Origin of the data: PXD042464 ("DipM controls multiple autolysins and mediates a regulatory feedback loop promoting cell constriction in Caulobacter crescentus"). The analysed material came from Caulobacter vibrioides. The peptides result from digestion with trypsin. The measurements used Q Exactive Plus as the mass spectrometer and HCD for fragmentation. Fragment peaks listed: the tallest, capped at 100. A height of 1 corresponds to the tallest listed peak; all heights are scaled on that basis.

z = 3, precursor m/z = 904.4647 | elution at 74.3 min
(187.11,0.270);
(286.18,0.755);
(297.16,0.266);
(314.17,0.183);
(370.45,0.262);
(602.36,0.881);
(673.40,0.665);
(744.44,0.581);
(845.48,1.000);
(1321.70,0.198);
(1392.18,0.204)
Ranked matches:
  SVVVDPAQSSAWYFDTLTAAGATVVR (prob. 0.90)
Calculated mass: 2710.3602 Da; Matched intensity: 88%; Source protein: Xaa-pro aminopeptidase (CCNA_01593, A0A0H3C8H0); Residues: 275-300; Taxon: Caulobacter vibrioides; Order not fixed by the main ion series: S1-V2, V4-Y13, F14-L17, G21-R26
Peak annotations:
187.11	b2
286.18	b3
297.16	PAQ internal
602.36	y6
673.40	y7
744.44	y8
845.48	y9
1321.70	y13